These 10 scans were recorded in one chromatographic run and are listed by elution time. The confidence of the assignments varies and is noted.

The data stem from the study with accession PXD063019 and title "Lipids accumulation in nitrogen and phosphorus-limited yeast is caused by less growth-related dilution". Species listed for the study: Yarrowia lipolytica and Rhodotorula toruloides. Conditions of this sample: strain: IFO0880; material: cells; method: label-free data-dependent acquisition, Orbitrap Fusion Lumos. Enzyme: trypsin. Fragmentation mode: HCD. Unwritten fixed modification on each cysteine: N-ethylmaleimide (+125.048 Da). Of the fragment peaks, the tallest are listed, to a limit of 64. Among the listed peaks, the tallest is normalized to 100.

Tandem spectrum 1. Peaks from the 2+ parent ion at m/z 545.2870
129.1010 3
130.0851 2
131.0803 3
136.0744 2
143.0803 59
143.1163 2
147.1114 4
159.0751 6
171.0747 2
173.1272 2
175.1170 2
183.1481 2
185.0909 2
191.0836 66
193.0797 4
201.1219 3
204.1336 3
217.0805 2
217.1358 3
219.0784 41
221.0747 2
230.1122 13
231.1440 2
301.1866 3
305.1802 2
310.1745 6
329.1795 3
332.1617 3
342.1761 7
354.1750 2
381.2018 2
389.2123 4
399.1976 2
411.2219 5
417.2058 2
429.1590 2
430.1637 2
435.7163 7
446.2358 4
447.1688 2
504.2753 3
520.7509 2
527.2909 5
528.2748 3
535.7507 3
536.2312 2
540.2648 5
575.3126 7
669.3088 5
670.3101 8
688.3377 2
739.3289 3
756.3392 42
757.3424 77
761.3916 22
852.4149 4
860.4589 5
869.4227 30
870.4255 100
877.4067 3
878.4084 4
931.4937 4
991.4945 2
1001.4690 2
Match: SAAVWAAQSAK, probable
Error: -1.8 ppm | Bond coverage: 7 of 10 | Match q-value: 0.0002 | Precursor neutral mass: 1088.559 Da
Peak annotations: 129.1010 -> y1-18 | 130.0851 -> y1-17 | 131.0803 -> a2 | 147.1114 -> y1 | 159.0751 -> b2 | 201.1219 -> y2-17 | 230.1122 -> b3 | 301.1866 -> a4 | 305.1802 -> y3 | 329.1795 -> b4 | 381.2018 -> y7^2 | 504.2753 -> y5 | 575.3126 -> y6 | 761.3916 -> y7 | 860.4589 -> y8 | 931.4937 -> y9

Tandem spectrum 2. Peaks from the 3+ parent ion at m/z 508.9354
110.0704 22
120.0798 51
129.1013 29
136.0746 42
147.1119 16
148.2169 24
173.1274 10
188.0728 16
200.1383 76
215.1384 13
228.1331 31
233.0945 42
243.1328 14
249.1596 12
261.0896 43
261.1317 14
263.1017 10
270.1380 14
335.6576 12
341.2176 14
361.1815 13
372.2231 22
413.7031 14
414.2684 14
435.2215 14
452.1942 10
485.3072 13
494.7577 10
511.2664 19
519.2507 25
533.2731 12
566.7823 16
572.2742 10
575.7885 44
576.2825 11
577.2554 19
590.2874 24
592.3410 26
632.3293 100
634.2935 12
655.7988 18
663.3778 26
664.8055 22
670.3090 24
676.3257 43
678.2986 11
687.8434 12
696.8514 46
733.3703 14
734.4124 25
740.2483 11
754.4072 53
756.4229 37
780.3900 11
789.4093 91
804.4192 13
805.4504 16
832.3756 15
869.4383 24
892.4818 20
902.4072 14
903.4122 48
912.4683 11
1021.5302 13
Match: RAHSSMVGVDLPQK, probable
Error: -2.3 ppm | Bond coverage: 7 of 13 | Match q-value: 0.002 | Precursor neutral mass: 1523.784 Da
Peak annotations: 110.0704 -> imm H | 129.1013 -> y1-18 | 147.1119 -> y1 | 261.1317 -> b5-18^2 | 270.1380 -> b5^2 | 335.6576 -> b6^2 | 372.2231 -> y3 | 413.7031 -> b8^2 | 485.3072 -> y4 | 670.3090 -> b6 | 756.4229 -> y7

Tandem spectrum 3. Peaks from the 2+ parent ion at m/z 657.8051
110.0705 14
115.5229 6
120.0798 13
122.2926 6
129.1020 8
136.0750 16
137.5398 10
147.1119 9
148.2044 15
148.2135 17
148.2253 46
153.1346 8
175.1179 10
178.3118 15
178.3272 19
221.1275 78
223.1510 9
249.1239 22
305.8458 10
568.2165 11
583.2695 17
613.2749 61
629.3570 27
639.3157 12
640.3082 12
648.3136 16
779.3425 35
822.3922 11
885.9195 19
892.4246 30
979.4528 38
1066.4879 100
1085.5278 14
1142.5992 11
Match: TFSSLSTEEDAK, probable
Error: -2.3 ppm | Bond coverage: 5 of 11 | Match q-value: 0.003 | Precursor neutral mass: 1313.596 Da
Peak annotations: 120.0798 -> imm F | 129.1020 -> y1-18 | 147.1119 -> y1 | 221.1275 -> a2 | 249.1239 -> b2 | 779.3425 -> y7 | 892.4246 -> y8 | 979.4528 -> y9 | 1066.4879 -> y10

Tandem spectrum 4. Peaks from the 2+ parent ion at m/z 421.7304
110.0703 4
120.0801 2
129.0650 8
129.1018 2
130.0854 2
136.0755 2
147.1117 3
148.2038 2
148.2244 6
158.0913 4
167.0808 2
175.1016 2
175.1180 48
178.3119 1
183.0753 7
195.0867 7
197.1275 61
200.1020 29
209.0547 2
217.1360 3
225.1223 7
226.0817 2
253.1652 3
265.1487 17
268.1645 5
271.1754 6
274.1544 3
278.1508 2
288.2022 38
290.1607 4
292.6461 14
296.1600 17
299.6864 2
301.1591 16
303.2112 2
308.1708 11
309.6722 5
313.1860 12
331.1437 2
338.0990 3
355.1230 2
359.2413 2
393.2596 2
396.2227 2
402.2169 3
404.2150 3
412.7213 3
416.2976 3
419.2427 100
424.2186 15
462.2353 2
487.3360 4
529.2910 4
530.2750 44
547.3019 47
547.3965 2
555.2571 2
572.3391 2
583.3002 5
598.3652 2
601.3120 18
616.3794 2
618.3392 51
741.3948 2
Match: [Glu->pyro-Glu]-EIAQMLR, favoured
Precursor neutral mass: 841.446 Da
Peak annotations: 158.0913 -> y1-17 | 175.1180 -> y1 | 197.1275 -> a2 | 200.1020 -> int AQ | 225.1223 -> b2 | 268.1645 -> a3 | 271.1754 -> y2-17 | 274.1544 -> y4^2 | 278.1508 -> b3-18 | 288.2022 -> y2 | 296.1600 -> b3 | 301.1591 -> y5-17^2 | 309.6722 -> y5^2 | 313.1860 -> int IAQ | 331.1437 -> int AQM | 396.2227 -> a4 | 402.2169 -> y3-17 | 412.7213 -> prec-18^2 | 419.2427 -> y3 | 424.2186 -> b4 | 529.2910 -> y4-18 | 530.2750 -> y4-17 | 547.3019 -> y4 | 555.2571 -> b5 | 601.3120 -> y5-17 | 618.3392 -> y5

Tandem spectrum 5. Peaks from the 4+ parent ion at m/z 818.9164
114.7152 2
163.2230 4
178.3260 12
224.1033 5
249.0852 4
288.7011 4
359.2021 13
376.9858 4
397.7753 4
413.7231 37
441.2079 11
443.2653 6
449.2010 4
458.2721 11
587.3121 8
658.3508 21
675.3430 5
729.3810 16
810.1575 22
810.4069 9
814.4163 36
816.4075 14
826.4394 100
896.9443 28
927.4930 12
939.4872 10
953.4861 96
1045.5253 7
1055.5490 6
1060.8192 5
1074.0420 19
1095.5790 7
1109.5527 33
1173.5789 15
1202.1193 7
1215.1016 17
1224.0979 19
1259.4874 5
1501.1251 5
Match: PTRPEAVSTASTESLHQLPSGAQTPAAEVPSR, probable
Error: -2.1 ppm | Bond coverage: 13 of 31 | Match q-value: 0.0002 | Precursor neutral mass: 3271.636 Da
Peak annotations: 359.2021 -> y3 | 413.7231 -> y8^2 | 441.2079 -> int PSGAQ | 458.2721 -> y4 | 587.3121 -> y5 | 658.3508 -> y6 | 675.3430 -> y14-18^2 | 729.3810 -> y7 | 814.4163 -> prec-18^4 | 816.4075 -> b24^3 | 826.4394 -> y8 | 896.9443 -> b17^2 | 927.4930 -> y9 | 939.4872 -> b9 | 953.4861 -> b18^2 | 1045.5253 -> b20^2 | 1055.5490 -> y10 | 1074.0420 -> b21^2 | 1109.5527 -> b22^2 | 1173.5789 -> b23^2 | 1215.1016 -> b24-18^2 | 1224.0979 -> b24^2

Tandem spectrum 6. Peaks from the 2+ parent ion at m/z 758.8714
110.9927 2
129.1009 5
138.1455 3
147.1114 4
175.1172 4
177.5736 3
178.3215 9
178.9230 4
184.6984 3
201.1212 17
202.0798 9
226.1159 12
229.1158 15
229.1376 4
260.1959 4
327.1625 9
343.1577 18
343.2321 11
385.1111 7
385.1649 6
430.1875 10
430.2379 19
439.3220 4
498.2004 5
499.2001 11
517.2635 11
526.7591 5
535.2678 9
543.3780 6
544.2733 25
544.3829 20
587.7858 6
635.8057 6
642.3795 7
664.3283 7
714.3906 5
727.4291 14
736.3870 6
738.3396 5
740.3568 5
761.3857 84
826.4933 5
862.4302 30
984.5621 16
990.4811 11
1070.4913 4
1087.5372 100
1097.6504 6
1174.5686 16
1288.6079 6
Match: DLNSPQTPFSPGTR, secure
Error: -2.3 ppm | Bond coverage: 10 of 13 | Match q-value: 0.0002 | Precursor neutral mass: 1515.728 Da
Peak annotations: 175.1172 -> y1 | 201.1212 -> a2 | 202.0798 -> int NS | 226.1159 -> int PQ | 229.1158 -> b2 | 327.1625 -> int PQT | 343.1577 -> b3 | 430.1875 -> b4 | 430.2379 -> y4 | 517.2635 -> y5 | 535.2678 -> y10-18^2 | 544.2733 -> y10^2 | 587.7858 -> y11^2 | 635.8057 -> y12-18^2 | 664.3283 -> y6 | 738.3396 -> b7-18 | 761.3857 -> y7 | 862.4302 -> y8 | 990.4811 -> y9 | 1087.5372 -> y10 | 1174.5686 -> y11 | 1288.6079 -> y12

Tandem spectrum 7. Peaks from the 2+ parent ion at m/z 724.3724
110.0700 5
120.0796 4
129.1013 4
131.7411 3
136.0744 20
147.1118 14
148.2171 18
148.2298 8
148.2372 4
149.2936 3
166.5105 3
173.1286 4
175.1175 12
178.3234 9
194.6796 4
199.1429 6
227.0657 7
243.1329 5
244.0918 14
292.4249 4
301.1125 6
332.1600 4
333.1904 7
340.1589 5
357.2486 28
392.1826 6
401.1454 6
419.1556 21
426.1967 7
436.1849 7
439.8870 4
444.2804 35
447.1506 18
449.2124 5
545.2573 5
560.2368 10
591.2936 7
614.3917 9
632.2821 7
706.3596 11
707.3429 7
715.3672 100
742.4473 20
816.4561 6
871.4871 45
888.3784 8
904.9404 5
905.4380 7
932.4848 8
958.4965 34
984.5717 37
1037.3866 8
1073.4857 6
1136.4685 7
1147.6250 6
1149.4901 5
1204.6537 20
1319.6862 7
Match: QDGYLQ[Deamidated]QAVSPLK, secure
Error: -3.6 ppm | Bond coverage: 10 of 12 | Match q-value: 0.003 | Precursor neutral mass: 1446.730 Da
Peak annotations: 129.1013 -> y1-18 | 136.0744 -> imm Y | 147.1118 -> y1 | 227.0657 -> b2-17 | 243.1329 -> int LQ[Deamidated] | 244.0918 -> b2 | 301.1125 -> b3 | 357.2486 -> y3 | 444.2804 -> y4 | 447.1506 -> b4-17 | 560.2368 -> b5-17 | 614.3917 -> y6 | 715.3672 -> prec-18^2 | 742.4473 -> y7 | 871.4871 -> y8 | 888.3784 -> b8-17 | 984.5717 -> y9 | 1073.4857 -> b10-18 | 1147.6250 -> y10 | 1204.6537 -> y11 | 1319.6862 -> y12

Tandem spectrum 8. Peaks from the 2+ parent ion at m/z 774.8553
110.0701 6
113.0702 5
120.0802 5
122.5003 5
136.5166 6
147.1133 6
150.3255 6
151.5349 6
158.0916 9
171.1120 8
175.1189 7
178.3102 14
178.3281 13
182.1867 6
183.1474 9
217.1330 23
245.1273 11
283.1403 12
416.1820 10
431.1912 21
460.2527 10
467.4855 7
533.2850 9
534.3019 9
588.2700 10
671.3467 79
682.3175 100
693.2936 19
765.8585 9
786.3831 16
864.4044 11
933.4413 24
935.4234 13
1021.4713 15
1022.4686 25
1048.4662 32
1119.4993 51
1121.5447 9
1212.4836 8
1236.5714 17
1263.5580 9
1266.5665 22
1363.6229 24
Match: NAPFADFDPNPSTR, secure
Error: -2.9 ppm | Bond coverage: 9 of 13 | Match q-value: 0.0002 | Precursor neutral mass: 1547.696 Da
Peak annotations: 120.0802 -> imm F | 158.0916 -> a2 | 175.1189 -> y1 | 217.1330 -> int PF-28 | 245.1273 -> int PF | 283.1403 -> b3 | 431.1912 -> int PFAD | 460.2527 -> y4 | 671.3467 -> y6 | 682.3175 -> y12^2 | 765.8585 -> prec-18^2 | 786.3831 -> y7 | 933.4413 -> y8 | 1048.4662 -> y9 | 1119.4993 -> y10 | 1266.5665 -> y11 | 1363.6229 -> y12

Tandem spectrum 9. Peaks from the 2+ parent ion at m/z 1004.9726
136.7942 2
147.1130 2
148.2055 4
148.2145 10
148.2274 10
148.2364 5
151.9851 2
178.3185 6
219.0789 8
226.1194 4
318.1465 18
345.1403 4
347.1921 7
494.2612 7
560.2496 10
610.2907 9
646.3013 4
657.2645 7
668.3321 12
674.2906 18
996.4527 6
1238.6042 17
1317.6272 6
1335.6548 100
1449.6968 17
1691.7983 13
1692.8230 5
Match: M[Oxidation]AVGGQNPPSTW[Dioxidation]QLFAEK, outside chance
Precursor neutral mass: 2007.931 Da
Peak annotations: 147.1130 -> y1 | 219.0789 -> b2 | 318.1465 -> b3 | 347.1921 -> y3 | 494.2612 -> y4 | 560.2496 -> b6 | 610.2907 -> b7-64 | 646.3013 -> a7 | 657.2645 -> b7-17 | 668.3321 -> y11^2 | 674.2906 -> b7 | 996.4527 -> prec-17^2 | 1238.6042 -> y10 | 1335.6548 -> y11 | 1449.6968 -> y12 | 1691.7983 -> y15

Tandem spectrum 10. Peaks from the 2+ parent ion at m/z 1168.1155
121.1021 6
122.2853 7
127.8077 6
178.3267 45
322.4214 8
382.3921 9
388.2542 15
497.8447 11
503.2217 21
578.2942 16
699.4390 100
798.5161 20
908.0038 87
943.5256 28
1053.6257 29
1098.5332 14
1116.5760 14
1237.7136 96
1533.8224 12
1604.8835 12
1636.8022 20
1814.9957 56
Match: GFSASAPLAN[Ammonia-loss]GAAPSPSAVPTILQK, outside chance
Precursor neutral mass: 2334.216 Da
Peak annotations: 388.2542 -> y3 | 503.2217 -> b6-18 | 699.4390 -> y6 | 798.5161 -> y7 | 908.0038 -> y19^2 | 943.5256 -> y20^2 | 1053.6257 -> y10 | 1098.5332 -> b13 | 1237.7136 -> y12 | 1533.8224 -> y16 | 1604.8835 -> y17 | 1636.8022 -> b19 | 1814.9957 -> y19